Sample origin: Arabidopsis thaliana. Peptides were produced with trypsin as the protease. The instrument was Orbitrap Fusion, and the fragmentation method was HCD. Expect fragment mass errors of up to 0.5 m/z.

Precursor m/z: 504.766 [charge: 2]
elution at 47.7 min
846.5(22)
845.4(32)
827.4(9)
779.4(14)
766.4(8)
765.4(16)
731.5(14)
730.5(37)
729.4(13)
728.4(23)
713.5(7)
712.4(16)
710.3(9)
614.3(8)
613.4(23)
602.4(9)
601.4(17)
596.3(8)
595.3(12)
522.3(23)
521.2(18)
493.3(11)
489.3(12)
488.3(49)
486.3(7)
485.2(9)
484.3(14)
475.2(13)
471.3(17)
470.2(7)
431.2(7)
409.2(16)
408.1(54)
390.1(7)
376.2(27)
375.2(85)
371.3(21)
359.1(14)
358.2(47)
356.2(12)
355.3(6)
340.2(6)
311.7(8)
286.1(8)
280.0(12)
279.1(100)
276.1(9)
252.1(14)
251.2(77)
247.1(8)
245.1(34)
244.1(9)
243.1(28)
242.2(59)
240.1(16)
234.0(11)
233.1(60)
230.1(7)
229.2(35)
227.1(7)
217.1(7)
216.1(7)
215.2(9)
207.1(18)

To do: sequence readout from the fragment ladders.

Since the precursor at m/z 504.766 has charge 2+, its neutral mass is 1007.517 Da.

y fragments, read from the C-terminus, starting with one water and one proton (19.018):
y2 247.1: +228.1 = a gap consistent with D + L/I, or E + V, or M + P, or N + N
y3 375.2: +128.1 = K/Q
y4 488.3: +113.1 = L/I
y5 601.4: +113.1 = L/I
y6 730.5: +129.1 = E
y7 845.4: +114.9 = D
Gap from the last y ion to MH+: 163.1 = Y

b-ion ladder, read starting at the N-terminus, from a single proton (1.007):
b2 279.1: +278.1 = a gap consistent with D + Y, or F + M, or M + M(+15.99)
b3 408.1: +129.0 = E
b4 521.2: +113.1 = L/I

That gives YDELL(K/Q)[228.1]; these steps do not settle the rest. Leu and Ile weigh the same, so both are written L.

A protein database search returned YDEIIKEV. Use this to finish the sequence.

Gap 228.1 -> EV (228.111)
Calculated mass 1007.518 Da; observed 1007.517 Da.

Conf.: firm, 99%
Peak assignments: y2-H2O (229.2), y4(2+) (245.1), y2 (247.1), a2 (251.2), b2 (279.1), y3-NH3 (358.2), y3-NH3 13C (359.1), y3 (375.2), y3 13C (376.2), b3-H2O (390.1), b3 (408.1), b3 13C (409.2), y4-H2O (470.2), y4-NH3 (471.3), y4 (488.3), y4 13C (489.3), b4 (521.2), y5 (601.4), y5 13C (602.4), y6-H2O (712.4), y6 (730.5), y6 13C (731.5), y7-H2O (827.4), y7 (845.4), y7 13C (846.5)